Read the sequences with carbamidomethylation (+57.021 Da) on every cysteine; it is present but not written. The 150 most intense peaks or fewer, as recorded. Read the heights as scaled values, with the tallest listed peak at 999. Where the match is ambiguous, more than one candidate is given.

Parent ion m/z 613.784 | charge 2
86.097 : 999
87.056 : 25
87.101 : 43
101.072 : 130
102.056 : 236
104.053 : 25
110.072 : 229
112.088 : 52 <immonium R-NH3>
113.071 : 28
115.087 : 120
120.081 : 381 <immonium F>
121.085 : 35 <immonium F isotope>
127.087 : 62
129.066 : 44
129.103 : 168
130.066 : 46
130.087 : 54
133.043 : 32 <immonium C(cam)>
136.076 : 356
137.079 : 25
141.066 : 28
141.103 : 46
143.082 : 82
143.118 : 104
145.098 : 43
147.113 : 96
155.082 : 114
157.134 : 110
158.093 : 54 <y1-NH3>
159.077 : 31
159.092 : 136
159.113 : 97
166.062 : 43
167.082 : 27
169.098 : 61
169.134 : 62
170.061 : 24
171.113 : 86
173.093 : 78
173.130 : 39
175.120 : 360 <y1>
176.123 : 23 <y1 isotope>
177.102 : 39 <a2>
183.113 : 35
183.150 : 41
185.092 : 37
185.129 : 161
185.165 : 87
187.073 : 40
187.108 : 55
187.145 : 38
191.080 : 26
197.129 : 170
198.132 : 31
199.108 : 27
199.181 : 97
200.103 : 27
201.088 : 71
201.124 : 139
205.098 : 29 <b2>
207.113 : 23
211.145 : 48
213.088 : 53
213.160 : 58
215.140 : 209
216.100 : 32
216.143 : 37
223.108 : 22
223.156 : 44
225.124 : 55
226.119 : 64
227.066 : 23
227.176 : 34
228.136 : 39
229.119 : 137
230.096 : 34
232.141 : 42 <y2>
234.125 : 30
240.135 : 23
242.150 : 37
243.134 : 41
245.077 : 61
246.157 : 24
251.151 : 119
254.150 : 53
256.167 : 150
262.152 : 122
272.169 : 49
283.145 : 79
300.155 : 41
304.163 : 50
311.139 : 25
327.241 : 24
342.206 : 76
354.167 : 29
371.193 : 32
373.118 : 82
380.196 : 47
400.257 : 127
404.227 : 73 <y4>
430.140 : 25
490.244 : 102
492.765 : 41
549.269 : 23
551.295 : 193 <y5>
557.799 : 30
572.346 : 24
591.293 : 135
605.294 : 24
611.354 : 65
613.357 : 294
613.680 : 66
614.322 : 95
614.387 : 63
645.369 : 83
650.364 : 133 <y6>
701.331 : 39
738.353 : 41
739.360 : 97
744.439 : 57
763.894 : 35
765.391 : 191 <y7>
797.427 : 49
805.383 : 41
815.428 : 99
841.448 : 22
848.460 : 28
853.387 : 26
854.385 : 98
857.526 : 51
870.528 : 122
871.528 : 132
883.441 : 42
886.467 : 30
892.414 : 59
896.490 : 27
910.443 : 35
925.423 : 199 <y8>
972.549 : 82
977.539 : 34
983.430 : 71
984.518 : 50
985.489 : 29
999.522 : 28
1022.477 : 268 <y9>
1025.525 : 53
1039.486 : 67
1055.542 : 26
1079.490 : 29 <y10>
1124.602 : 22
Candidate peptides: {"FGPCDVFTAGR": "confident, 99%"}
PTMs: only the fixed ones; Monoisotopic mass: 1225.5550 Da; Bond coverage: 9 of 10; Observed mass: 1225.553 Da; Order not fixed by the main ion series: T8-A9

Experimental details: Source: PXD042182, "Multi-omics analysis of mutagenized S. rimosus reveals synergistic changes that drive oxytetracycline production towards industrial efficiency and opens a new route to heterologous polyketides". The sample material stems from Streptomyces rimosus subsp. rimosus. Cleavage enzyme: trypsin. What were the spectra measured on? Q Exactive HF. Fragment m/z values are singly charged equivalents where a charge could be assigned, and as recorded otherwise.